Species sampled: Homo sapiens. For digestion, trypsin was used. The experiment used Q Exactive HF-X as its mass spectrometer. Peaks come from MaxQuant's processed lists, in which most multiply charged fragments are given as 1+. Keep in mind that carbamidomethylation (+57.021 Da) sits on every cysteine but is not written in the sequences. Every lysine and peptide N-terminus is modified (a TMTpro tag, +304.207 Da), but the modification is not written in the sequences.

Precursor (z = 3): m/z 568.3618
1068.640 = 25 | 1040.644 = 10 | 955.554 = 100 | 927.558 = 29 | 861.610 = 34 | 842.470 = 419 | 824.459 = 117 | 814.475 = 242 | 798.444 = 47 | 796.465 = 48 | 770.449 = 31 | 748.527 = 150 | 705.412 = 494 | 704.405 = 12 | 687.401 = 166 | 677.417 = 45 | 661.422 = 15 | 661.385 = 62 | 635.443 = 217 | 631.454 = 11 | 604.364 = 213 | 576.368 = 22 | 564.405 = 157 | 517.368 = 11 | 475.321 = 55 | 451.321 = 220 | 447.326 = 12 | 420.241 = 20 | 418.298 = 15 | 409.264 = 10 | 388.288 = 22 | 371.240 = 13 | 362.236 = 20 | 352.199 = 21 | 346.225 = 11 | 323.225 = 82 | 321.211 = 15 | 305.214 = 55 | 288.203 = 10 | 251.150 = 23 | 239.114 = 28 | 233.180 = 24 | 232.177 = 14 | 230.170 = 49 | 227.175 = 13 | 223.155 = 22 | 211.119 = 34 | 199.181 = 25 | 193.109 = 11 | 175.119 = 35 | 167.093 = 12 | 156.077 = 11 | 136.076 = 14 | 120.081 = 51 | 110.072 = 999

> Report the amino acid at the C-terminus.
Lysine, K.

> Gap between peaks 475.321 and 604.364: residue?
Gap of 129.043 observed, consistent with residue mass 129.043 for glutamate (E).

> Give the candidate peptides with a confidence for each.
1) GLETHLIALK, probability 0.99

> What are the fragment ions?
ion	m/z
imm H	110.072
int(LI-28)	199.181
int(TH-28)	211.119
int(HL-28)	223.155
int(LI)	227.175
int(TH)	239.114
int(HL)	251.150
tag ion	305.214
int(THL)	352.199
b(1)	362.236
a(2)	447.326
y(1)	451.321
b(2)	475.321
y(2)	564.405
a(3)	576.368
b(3)	604.364
y(3)	635.443
a(4)	677.417
b(4)-18	687.401
b(4)	705.412
y(4)	748.527
a(5)	814.475
b(5)-18	824.459
b(5)	842.470
y(5)	861.610
a(6)	927.558
b(6)	955.554
a(7)	1040.644
b(7)	1068.640

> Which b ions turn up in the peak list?
b1, b2, b3, b4, b5, b6 and b7.